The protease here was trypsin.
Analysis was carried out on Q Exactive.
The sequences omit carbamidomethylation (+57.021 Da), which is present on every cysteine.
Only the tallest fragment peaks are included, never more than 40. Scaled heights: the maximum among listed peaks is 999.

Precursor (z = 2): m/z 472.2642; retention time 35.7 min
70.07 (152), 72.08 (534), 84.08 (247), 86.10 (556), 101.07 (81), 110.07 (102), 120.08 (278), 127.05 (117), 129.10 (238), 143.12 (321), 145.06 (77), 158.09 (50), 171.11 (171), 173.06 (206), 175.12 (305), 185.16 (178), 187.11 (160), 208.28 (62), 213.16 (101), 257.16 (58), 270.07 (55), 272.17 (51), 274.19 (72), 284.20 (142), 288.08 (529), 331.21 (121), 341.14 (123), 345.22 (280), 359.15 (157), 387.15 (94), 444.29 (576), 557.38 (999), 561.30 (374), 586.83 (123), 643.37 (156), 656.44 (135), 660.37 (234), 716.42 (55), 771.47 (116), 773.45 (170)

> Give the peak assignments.
y5	557.38
y4	444.29
imm. L/I	86.10
imm. V	72.08
b3	288.08
y1	175.12
y3	345.22
b2	173.06
VL-CO internal	185.16
a4	359.15
y6	656.44
y7	771.47
VL internal	213.16
b4	387.15
a2	145.06
y2	274.19
y2-NH3	257.16
b3-H2O	270.07
y1-NH3	158.09

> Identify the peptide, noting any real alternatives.
GDDVLVAVR
Confidence: 99%
Lower-ranked matches: none found
Likely interfering peptide: GILVTEGVR, charge 2, m/z 472.28; its peaks: b2 171.11, b3 284.20, y3 331.21, y5 561.30, y6 660.37, y7 773.45